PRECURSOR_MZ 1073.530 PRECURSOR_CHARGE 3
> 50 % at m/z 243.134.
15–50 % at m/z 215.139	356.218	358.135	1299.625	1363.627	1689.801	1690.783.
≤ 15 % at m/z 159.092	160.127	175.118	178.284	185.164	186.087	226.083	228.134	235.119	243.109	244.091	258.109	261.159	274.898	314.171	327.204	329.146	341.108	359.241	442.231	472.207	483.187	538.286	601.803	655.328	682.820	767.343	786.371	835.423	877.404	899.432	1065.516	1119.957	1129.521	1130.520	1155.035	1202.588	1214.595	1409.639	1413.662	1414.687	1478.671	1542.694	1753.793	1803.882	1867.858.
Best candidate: LELVNQDVQEALIFENPHTEYTM[Oxidation]EALR - 0.90
Chemical formula: C141H220N36O48S
Calculated monoisotopic mass: 3217.5601 Da
Backbone bonds with an ion: 8 of 26
Observed mass: 3217.568 Da
Specificity: one end was not made by the enzyme
Residues whose order the peaks leave open: L1-E2, V4-I13, F14-N16, P17-H18, T19-E20, Y21-E24, A25-L26
Annotated peaks: 175.118 is y1 | 215.139 is a2 | 243.134 is b2 | 314.171 is int EAL | 327.204 is int LVN | 329.146 is int QEA | 356.218 is b3 | 358.135 is int NQD | 359.241 is y3 | 442.231 is int QEAL | 472.207 is int DVQE | 877.404 is y14++ | 899.432 is y7 | 1065.516 is y9-CH4SO | 1129.521 is y9 | 1130.520 is y9 isotope | 1202.588 is y10-CH4SO | 1363.627 is y11 | 1689.801 is y14-CH4SO | 1753.793 is y14

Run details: Sample details: organism: Dichocoenia stokesii; material: coral nubbin (tissue with skeleton). Cleavage enzyme: trypsin. Instrument = Orbitrap Fusion Lumos.